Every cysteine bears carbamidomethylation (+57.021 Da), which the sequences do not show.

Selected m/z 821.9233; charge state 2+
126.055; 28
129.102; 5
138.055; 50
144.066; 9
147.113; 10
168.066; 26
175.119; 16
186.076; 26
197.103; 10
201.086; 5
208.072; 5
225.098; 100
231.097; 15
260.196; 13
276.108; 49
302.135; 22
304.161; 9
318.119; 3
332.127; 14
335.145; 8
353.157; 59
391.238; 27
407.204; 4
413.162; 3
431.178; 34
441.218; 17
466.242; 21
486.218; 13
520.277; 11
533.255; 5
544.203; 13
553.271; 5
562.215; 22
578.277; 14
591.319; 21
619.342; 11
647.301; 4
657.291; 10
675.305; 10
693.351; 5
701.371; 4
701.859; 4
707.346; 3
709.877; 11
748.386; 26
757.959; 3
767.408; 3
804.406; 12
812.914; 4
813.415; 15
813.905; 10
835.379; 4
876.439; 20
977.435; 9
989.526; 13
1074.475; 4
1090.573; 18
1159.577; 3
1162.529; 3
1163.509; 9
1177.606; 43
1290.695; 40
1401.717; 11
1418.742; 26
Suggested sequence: SHQLSTLQGLHHER 99%
Modified residues: none; Chemical formula: C69H111N25O22; Calculated mass: 1641.8336 Da; Error: -0.9 ppm; Bonds covered: 11 of 13; From protein: Metal-dependent carboxypeptidase (MXAN_5988, Q1CZQ0); Position in protein: 43-56
Marked peaks:
175.119,y1 +R
304.161,y2 +E
441.218,y3 +H
578.277,y4 +H
748.386,y6 +GL
876.439,y7 +Q
989.526,y8 +L
1090.573,y9 +T
1177.606,y10 +S
1290.695,y11 +L
1418.742,y12 +Q
709.877,y12++
225.098,b2 +SH
353.157,b3 +Q
466.242,b4 +L
553.271,b5 +S
767.408,b7 +TL
1401.717,y12-NH3
701.371,y12-NH3++
335.145,b3-H2O
197.103,a2
812.914,p-H2O++
813.415,p-NH3++

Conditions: Derived from Myxococcus xanthus DK 1622. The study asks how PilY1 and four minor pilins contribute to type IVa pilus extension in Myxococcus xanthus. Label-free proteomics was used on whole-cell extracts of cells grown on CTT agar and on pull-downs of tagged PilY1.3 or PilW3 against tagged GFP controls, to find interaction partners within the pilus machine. Sample details: strain: DK1622 derivative. The proteins were cleaved with trypsin. The peptides were measured on Q Exactive.